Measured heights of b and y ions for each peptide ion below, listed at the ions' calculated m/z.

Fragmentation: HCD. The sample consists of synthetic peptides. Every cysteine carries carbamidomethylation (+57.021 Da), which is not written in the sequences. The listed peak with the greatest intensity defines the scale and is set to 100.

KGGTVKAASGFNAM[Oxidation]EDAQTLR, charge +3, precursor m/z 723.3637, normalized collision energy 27
175.119	36	y1
288.203	9	y2
389.251	27	y3
443.261	18	b5
490.229	18	y8++
517.309	18	y4
525.748	18	y9++
559.801	27	b12++
571.356	18	b6
582.769	9	y10++
588.346	45	y5
595.320	45	b13++
668.838	18	b14++
703.373	64	y6
713.430	18	b8
790.872	27	b16++
832.416	100	y7
979.451	64	y8
1004.552	27	b11
1020.494	27	y20++
1050.488	27	y9
1118.595	18	b12
1164.531	18	y10
1189.632	9	b13

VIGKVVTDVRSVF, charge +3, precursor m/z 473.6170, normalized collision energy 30
166.086	100	y1
213.160	31	b2
398.276	31	b4
497.345	17	b5
508.288	16	y4
575.335	11	y10++
577.848	17	b11++
603.846	93	y11++
607.356	46	y5
627.382	12	b12++
660.388	33	y12++
722.383	33	y6
823.431	69	y7
922.499	88	y8
1021.568	68	y9

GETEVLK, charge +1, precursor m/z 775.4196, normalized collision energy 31
147.113	23	y1
187.071	17	b2
260.197	62	y2
288.119	31	b3
359.265	53	y3
417.162	100	b4
488.308	10	y4
516.230	61	b5
589.356	30	y5
629.314	16	b6

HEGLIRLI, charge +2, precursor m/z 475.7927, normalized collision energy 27
132.102	8	y1
245.186	3	y2
267.109	49	b2
324.130	3	b3
353.703	6	b6++
401.287	2	y3
410.245	8	b7++
437.214	5	b4
514.371	8	y4
627.455	6	y5
684.477	100	y6
813.519	72	y7

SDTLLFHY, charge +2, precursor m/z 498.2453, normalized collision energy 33
182.081	17	y1
203.066	47	b2
304.114	27	b3
319.140	100	y2
466.208	41	y3
579.293	50	y4
692.377	28	y5
793.424	23	y6

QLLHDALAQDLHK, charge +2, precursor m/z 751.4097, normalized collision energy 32
147.113	27	y1
242.150	65	b2
284.172	98	y2
355.234	37	b3
397.256	62	y3
492.293	11	b4
512.283	23	y4
553.285	6	b10++
574.296	100	y10++
607.320	11	b5
630.838	40	y11++
640.341	20	y5
678.357	56	b6
687.380	22	y12++
711.378	52	y6
791.441	17	b7
824.462	36	y7
862.478	15	b8
895.500	65	y8
990.537	5	b9
1010.527	98	y9
1105.564	22	b10
1147.585	77	y10
1218.648	22	b11
1260.670	33	y11

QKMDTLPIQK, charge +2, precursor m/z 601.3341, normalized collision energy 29
147.113	25	y1
257.161	17	b2
275.171	25	y2
388.201	9	b3
388.255	5	y3
464.252	1	b8++
485.308	100	y4
503.228	1	b4
537.305	15	y9++
598.392	17	y5
717.360	5	b6
814.467	35	y7
927.497	7	b8
945.507	70	y8
1055.555	3	b9
1073.602	1	y9

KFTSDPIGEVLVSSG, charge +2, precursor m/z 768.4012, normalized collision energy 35
163.071	48	y2
250.103	48	y3
276.171	6	b2
349.172	8	y4
377.218	5	b3
395.211	4	b7++
423.721	8	b8++
462.256	3	y5
464.250	3	b4
488.243	32	b9++
537.777	22	b10++
579.277	44	b5
594.319	6	b11++
643.853	2	b12++
676.330	5	b6
789.414	32	b7
846.436	17	b8
975.478	94	b9
1074.547	100	b10
1187.631	51	b11
1286.699	12	b12

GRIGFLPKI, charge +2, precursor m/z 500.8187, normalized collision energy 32
132.102	5	y1
214.130	2	b2
260.197	6	y2
309.205	2	y5++
322.698	2	b6++
357.250	18	y3
371.224	3	b7++
531.304	20	b5
617.402	14	y5
644.388	100	b6
741.441	1	b7
869.536	5	b8